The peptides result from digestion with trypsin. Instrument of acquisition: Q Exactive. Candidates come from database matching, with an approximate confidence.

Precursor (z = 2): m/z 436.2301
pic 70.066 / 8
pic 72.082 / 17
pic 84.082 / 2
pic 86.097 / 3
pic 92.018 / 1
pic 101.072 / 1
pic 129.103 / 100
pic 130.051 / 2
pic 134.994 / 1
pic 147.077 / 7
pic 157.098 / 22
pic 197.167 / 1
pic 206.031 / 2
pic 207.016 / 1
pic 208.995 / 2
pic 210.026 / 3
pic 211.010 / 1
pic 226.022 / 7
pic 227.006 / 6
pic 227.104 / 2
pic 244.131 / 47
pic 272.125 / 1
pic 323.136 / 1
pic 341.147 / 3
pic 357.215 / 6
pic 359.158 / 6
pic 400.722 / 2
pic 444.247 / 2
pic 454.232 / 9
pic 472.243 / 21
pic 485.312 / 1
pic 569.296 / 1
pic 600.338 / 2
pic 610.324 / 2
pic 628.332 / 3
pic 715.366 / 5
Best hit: GVDDKLPQ
Match confidence: firm
Could also be: none
Modifications: none
Precursor mass error: +1.1 ppm
Matched intensity: 85%
Backbone bonds with an ion: 6 of 7
Fragment ions: Imm-P = 70.066, Imm-V = 72.082, Imm-K-NH3 = 84.082, Imm-L/I = 86.097, Imm-Q = 101.072, a2 = 129.103, y1-NH3 = 130.051, y1 = 147.077, b2 = 157.098, y2-NH3 = 227.104, y2 = 244.131, b3 = 272.125, y3 = 357.215, int. DDK = 359.158, int. DDKL = 472.243, y4 = 485.312, y5 = 600.338, b6-H2O = 610.324, b6 = 628.332, y6 = 715.366